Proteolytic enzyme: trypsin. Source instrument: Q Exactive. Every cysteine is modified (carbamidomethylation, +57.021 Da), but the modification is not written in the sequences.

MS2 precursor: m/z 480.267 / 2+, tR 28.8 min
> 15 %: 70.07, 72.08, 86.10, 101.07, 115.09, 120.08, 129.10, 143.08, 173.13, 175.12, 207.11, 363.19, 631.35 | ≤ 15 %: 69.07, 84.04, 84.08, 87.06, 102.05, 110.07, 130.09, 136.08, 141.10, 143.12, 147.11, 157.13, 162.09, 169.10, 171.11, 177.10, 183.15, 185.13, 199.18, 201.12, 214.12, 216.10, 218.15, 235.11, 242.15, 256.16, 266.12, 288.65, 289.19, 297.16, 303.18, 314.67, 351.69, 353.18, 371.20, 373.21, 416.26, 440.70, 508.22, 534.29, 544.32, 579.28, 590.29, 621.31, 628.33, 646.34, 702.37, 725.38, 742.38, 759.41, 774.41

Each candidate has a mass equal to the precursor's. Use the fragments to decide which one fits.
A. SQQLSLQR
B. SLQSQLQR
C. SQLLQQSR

SLQSQLQR, candidate B.

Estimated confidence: 0.98
Identified fragments:
84.04 imm. Q-NH3
86.10 imm. L/I
101.07 imm. Q
173.13 a2
175.12 y1
201.12 b2
303.18 y2
371.20 y6-H2O²⁺
416.26 y3
544.32 y4
631.35 y5
742.38 y6-NH3
759.41 y6